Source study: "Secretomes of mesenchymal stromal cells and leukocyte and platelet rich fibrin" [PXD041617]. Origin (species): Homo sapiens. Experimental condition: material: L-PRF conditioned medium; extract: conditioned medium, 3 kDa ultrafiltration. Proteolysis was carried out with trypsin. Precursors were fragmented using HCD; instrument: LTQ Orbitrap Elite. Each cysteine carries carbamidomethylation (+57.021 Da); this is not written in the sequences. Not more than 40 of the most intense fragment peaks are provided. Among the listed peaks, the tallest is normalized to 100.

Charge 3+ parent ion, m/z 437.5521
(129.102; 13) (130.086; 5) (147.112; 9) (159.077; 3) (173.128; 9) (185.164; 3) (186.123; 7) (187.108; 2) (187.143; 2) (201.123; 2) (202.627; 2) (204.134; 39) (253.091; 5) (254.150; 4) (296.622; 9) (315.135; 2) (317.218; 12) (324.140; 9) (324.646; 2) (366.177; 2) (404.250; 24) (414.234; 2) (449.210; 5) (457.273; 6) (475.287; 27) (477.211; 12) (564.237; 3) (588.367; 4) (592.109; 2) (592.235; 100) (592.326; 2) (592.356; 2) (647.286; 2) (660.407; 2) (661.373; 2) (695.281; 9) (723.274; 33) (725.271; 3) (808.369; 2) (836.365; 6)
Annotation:
y1+ +K: 147.112
y2+ +G: 204.134
y3+ +L: 317.218
y4+ +S: 404.250
y4++: 202.627
y5+ +A: 475.287
y6+ +L: 588.367
b4+: 477.211
b5+ +D: 592.235
b5++: 296.622
b6+ +M: 723.274
b7+ +L: 836.365
y1-H2O+: 129.102
y1-NH3+: 130.086
y2-H2O+: 186.123
y2-NH3+: 187.108
y5-H2O+: 457.273
a5+: 564.237
a6+: 695.281
a7+: 808.369
int(AS): 159.077
int(SL-CO): 173.128
int(SL): 201.123
int(HD): 253.091
int(DLH): 366.177
Interpretation: [Glu->pyro-Glu]-EDLHDMLASLGK - likely, 75%